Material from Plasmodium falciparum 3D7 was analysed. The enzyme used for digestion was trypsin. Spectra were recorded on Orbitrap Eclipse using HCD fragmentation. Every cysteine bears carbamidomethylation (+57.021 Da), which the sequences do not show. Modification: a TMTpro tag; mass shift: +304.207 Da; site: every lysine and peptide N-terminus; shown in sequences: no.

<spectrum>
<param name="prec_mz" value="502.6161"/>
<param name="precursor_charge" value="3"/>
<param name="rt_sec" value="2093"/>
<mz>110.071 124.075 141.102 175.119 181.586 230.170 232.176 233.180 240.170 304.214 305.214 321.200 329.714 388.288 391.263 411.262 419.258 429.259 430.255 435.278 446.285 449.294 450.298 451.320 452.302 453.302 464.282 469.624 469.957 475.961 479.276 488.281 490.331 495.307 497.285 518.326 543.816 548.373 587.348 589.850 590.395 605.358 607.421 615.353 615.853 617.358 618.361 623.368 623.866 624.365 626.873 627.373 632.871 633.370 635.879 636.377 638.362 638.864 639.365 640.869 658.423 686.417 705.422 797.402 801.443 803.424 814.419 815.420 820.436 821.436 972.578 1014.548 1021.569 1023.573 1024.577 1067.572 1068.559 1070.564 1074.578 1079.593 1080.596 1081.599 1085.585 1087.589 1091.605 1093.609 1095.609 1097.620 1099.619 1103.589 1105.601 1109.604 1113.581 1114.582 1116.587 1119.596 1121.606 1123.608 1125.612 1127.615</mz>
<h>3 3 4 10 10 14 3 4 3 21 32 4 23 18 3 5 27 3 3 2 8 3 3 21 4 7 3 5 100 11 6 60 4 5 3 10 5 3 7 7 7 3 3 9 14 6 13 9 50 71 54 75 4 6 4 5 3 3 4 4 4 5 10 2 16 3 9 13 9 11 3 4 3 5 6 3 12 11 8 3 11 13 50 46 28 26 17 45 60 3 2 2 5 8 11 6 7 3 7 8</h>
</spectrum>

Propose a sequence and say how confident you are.
NVS[Phospho]VDRK - firm

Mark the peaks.
304.214 is y2^2; 305.214 is whole tag; 391.263 is a1; 411.262 is y4^2; 419.258 is b1; 451.320 is y1; 469.957 is precursor-H3PO4^3; 479.276 is b6-H3PO4^2; 490.331 is a2; 495.307 is y6-H3PO4^2; 518.326 is b2; 587.348 is b3-H3PO4; 590.395 is y2-NH3; 607.421 is y2; 686.417 is b4-H3PO4; 705.422 is y3-NH3; 801.443 is b5-H3PO4; 1070.564 is y6-NH3; 1087.589 is y6